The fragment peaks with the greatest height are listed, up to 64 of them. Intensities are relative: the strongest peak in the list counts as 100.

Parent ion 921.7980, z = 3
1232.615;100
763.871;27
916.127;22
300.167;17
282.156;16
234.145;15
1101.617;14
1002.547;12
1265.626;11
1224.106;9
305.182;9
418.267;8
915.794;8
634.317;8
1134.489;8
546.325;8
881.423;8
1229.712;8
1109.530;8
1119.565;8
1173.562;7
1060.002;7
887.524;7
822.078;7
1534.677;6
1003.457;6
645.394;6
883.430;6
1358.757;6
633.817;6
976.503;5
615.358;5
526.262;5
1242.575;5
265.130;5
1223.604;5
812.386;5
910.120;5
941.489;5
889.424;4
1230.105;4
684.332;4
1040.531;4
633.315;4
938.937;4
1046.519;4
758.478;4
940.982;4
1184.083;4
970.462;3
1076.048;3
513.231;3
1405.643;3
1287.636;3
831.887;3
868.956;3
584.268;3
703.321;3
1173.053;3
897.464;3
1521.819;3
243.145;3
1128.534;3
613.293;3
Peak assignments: 234.145 (y2), 305.182 (y3), 418.267 (y4), 546.325 (y5), 645.394 (y6), 758.478 (y7), 887.524 (y8), 1002.547 (y9), 1101.617 (y10), 1229.712 (y11), 615.358 (y11^2), 1358.757 (y12), 1521.819 (y13), 868.956 (y15^2), 897.464 (y16^2), 940.982 (y17^2), 976.503 (y18^2), 1040.531 (y19^2), 1076.048 (y20^2), 1119.565 (y21^2), 1184.083 (y22^2), 1232.615 (y23^2), 300.167 (b4), 526.262 (b6), 613.293 (b7), 684.332 (b8), 812.386 (b9), 883.430 (b10), 970.462 (b11), 1128.534 (b13), 1242.575 (b14), 1405.643 (b15), 703.321 (b15^2), 1534.677 (b16), 831.887 (b17^2), 881.423 (b18^2), 938.937 (b19^2), 1003.457 (b20^2), 1060.002 (b21^2), 1109.530 (b22^2), 1173.562 (b23^2), 1230.105 (b24^2), 1265.626 (b25^2), 1223.604 (y23-H2O^2), 1224.106 (y23-NH3^2), 282.156 (b4-H2O), 915.794 (p-H2O^3), 916.127 (p-NH3^3), 243.145 (internal GGK), 513.231 (internal PESAQ), 584.268 (internal PESAQA), 941.489 (y17^2 iso1)
ID: GGGKPESAQASGTNYEKVDEIVQLASK
Match probability: 0.99
Modified residues: none; Chemical formula: C117H191N33O44; Share of listed intensity explained: 84%; Source protein: Alanine--tRNA ligase, cytoplasmic (AlaRS, Q9VLM8); Species: Drosophila melanogaster

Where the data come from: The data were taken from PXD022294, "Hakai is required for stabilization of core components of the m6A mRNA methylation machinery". Species: Drosophila melanogaster. Conditions of this sample: strain: S2R+; material: cells; genotype: control knockdown (lacZ dsRNA). Proteolytic enzyme: trypsin. Data were collected with HCD fragmentation on Q Exactive Plus.